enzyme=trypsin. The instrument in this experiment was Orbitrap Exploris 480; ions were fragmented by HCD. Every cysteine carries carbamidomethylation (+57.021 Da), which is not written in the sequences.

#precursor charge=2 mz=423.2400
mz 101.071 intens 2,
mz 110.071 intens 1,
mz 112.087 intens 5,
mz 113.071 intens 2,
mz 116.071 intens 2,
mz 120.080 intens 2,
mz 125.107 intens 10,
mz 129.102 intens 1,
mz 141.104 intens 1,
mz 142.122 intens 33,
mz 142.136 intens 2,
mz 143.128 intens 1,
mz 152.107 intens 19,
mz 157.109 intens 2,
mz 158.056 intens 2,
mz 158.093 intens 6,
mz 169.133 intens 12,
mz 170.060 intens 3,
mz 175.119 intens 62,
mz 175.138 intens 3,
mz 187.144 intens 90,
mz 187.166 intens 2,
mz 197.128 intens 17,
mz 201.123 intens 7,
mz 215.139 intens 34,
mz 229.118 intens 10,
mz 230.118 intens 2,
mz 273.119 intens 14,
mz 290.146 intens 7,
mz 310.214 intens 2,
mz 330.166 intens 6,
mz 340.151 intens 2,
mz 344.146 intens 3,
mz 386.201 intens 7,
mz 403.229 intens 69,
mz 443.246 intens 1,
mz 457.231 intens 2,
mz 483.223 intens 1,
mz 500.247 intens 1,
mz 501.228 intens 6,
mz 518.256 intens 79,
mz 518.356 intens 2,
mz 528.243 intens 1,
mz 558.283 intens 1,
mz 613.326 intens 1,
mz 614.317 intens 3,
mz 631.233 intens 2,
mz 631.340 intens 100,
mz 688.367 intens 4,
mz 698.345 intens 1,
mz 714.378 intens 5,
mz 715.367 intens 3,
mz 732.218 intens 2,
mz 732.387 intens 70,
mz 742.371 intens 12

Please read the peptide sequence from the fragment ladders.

In neutral form, the 2+ precursor at m/z 423.2400 has a mass of 844.465 Da.

y series, C-terminal residue first, counted from water plus a proton (19.018):
y1 175.119: +156.101 = R
y2 290.146: +115.027 = D
y3 403.229: +113.083 = L/I
y4 518.256: +115.027 = D
y5 631.340: +113.084 = L/I
y6 732.387: +101.047 = T
Last y ion to whole peptide (MH+): 113.09 = L/I

b series, N-terminal end first, starting from the mass of a proton (1.007):
b2 215.139: +214.132 = a gap, perhaps L/I + T
b4 443.246: +228.107 = a gap, perhaps D + L/I, or E + V, or M + P
Subtract the last b ion from the whole peptide (MH+, less water): 384.22 = a gap, left open

Spectrum assigned to LTIDLDR (calc. 844.465 Da). The steps do not tell L from I, so the letters chosen there are not shown by the ladders.

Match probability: 99%
Fragment ions:
- y1, 175.119
- y2, 290.146
- y3, 403.229
- y4, 518.256
- y5, 631.340
- y6, 732.387
- b2, 215.139
- b4, 443.246
- y1-H2O, 157.109
- y1-NH3, 158.093
- y2-NH3, 273.119
- y3-NH3, 386.201
- y4-H2O, 500.247
- y4-NH3, 501.228
- y5-H2O, 613.326
- y5-NH3, 614.317
- y6-H2O, 714.378
- y6-NH3, 715.367
- b2-H2O, 197.128
- b3-H2O, 310.214
- a2, 187.144
- internal-ID-CO, 201.123
- internal-ID, 229.118
- internal-TID, 330.166
- internal-DLD, 344.146
- internal-IDLD, 457.231
- imm. R-NH3, 112.087